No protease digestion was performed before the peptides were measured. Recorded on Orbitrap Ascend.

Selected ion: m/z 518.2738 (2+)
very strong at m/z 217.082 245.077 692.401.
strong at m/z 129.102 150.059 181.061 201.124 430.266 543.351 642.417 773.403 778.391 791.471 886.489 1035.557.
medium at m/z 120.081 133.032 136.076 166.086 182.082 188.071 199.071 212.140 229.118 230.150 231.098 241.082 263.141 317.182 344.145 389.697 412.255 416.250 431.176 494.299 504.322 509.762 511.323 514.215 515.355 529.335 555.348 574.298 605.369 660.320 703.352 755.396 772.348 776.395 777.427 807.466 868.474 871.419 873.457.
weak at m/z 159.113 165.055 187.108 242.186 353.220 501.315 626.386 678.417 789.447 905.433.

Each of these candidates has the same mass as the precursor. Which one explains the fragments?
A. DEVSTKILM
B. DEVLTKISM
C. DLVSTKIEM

Answer A: DEVSTKILM. b and y ions matched: 12 for A, 6 for B and 3 for C.

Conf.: almost certain
Fragment annotation: 150.059 y1 | 159.113 VS-CO internal | 187.108 VS internal | 201.124 EV-CO internal | 212.140 TK-H2O internal | 217.082 a2 | 229.118 EV internal | 230.150 TK internal | 242.186 KI internal | 245.077 b2 | 263.141 y2 | 317.182 STK internal | 344.145 b3 | 416.250 VSTK internal | 430.266 STKI internal | 431.176 b4 | 504.322 y4 | 509.762 precursor-NH3²⁺ | 514.215 b5-H2O | 605.369 y5 | 660.320 b6 | 692.401 y6 | 755.396 b7-H2O | 773.403 b7 | 791.471 y7 | 868.474 b8-H2O | 886.489 b8